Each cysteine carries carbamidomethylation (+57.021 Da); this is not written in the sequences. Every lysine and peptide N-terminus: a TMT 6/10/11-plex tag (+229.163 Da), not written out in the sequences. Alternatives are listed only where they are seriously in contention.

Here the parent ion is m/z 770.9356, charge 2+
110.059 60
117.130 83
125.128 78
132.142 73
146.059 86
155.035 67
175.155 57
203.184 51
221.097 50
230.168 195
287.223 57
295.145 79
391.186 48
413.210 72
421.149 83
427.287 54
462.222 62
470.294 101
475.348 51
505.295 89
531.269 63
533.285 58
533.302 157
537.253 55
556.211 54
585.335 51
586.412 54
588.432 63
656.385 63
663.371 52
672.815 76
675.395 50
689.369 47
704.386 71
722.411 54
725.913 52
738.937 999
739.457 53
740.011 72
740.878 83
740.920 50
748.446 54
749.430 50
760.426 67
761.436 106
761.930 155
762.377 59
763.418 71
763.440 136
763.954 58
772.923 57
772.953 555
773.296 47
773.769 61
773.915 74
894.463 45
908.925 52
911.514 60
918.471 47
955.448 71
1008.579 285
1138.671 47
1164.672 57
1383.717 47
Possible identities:
#1 M(ox)GVPYCIVK - near certain
Modifications: oxidation on M1 | Monoisotopic mass: 1539.8559 Da | Precursor mass error: +0.5 ppm | Bonds covered: 5 of 8 | Residues the ladder does not order: G2-V3, Y5-C6, V8-K9
Labelled peaks:
475.348 y2
588.432 y3
911.514 y5
1008.579 y6
1164.672 y8
533.302 b3
505.295 a3
738.937 p-CH4SO(2+)
761.930 p-H2O(2+)

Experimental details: Recorded for this sample: organism: Haematococcus pluvialis; material: extracellular vesicles from culture medium; treatment: high light (350 µmol/m2/s) and sodium acetate (45 mM) stress; extract: exosome protein extraction kit, tryptic peptides; method: TMT labelling, HPLC fractionation, LC-MS/MS. enzyme=trypsin.